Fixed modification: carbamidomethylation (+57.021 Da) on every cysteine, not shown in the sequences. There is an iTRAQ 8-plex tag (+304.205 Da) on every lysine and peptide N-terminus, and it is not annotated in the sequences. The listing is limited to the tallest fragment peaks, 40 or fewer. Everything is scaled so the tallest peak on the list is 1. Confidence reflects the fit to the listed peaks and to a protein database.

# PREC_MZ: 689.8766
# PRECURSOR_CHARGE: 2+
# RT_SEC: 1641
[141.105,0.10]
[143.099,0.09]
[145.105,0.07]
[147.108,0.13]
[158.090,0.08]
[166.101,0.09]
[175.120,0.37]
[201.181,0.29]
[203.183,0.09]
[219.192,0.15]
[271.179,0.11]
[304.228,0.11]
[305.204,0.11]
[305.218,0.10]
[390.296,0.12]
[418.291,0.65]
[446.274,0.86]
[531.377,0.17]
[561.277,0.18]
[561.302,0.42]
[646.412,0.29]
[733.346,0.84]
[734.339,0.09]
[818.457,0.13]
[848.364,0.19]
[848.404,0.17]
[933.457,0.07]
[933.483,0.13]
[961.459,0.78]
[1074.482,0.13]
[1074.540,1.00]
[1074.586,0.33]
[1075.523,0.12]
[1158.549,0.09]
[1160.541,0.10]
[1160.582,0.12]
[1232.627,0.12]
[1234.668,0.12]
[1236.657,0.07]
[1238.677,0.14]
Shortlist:
* LLDGDDGTLR (prob. 0.99)
Mods: only the fixed ones
Calculated monoisotopic mass: 1377.7407 Da
Precursor error: -1.5 ppm
Share of listed intensity explained: 55%
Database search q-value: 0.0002
Protein's organism: Felis catus
Residues the ladder does not order: G4-D5, G7-L9
Assigned peaks:
175.12 → y1
446.27 → y4
561.30 → y5
733.35 → y7
848.36 → y8
961.46 → y9
418.29 → b1
531.38 → b2
646.41 → b3
818.46 → b5
933.48 → b6
158.09 → y1-NH3
271.18 → y2-NH3
390.30 → a1

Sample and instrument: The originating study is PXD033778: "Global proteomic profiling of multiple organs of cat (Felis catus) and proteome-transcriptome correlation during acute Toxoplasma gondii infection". The sample was taken from Felis catus. Sample details: time: 7 days post-infection. Protease used: trypsin. Measurements were performed with TripleTOF 5600 as the instrument.